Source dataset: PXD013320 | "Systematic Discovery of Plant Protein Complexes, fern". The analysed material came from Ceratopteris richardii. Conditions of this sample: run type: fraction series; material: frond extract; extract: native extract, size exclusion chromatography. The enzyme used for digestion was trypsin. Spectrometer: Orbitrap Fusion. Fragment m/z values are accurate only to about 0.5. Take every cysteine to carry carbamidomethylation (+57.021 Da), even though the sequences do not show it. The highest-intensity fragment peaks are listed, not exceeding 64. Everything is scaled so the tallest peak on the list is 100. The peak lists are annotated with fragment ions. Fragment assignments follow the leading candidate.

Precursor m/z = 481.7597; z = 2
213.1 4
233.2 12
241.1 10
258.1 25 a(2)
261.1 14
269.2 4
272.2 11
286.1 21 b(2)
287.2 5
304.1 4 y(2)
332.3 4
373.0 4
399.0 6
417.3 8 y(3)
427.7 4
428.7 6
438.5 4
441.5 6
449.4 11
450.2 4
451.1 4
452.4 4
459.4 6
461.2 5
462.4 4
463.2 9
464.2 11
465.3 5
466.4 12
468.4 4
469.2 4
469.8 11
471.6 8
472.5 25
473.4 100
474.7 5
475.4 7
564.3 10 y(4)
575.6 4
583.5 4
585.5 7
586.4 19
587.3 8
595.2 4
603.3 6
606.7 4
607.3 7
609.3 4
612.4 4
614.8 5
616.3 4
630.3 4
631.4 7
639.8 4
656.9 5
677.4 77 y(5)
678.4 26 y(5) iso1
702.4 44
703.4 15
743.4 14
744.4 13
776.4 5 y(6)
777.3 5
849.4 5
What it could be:
- WVLM(ox)IER [fairly confident, 90%]
- WVIM(ox)IER [doubtful, 5%]
Formula: C44H71N11O11S; Calculated monoisotopic mass: 961.5055 Da; Precursor mass error: -0.7 ppm; Bond coverage: 5 of 6; Observed mass: 961.505 Da; Residues the ladder does not order: E6-R7